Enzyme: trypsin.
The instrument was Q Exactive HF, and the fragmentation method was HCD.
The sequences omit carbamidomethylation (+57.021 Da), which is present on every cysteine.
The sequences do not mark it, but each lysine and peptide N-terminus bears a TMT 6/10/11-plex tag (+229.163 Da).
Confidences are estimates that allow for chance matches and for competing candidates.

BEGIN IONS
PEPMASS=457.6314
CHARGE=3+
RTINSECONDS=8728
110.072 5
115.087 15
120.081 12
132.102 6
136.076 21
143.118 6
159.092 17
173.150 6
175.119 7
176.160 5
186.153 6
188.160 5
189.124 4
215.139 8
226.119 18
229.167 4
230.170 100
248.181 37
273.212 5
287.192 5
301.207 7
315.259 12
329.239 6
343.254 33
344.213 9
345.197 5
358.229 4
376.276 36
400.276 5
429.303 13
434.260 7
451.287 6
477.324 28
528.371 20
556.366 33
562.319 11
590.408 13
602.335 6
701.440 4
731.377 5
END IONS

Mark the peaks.
376.276 is y1 +K; 477.324 is y2 +T; 590.408 is y3 +L; 343.254 is b1 +L; 556.366 is b3 +NV; 287.192 is y3-NH3²⁺; 701.440 is y4-NH3; 315.259 is a1; 429.303 is a2; 528.371 is a3; 230.170 is cleaved tag

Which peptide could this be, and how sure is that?
LNVPQLTK (highly likely)

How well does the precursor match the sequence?
Error +1.8 ppm vs. calculated m/z 457.6306.

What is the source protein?
Ribosome recycling factor domain-containing protein (EHUX00137_LOCUS30397, A0A7S3T2C2), residues 185 to 192 (other genes whose proteins hold it: 2).

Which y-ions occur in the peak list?
y1, y2 and y3.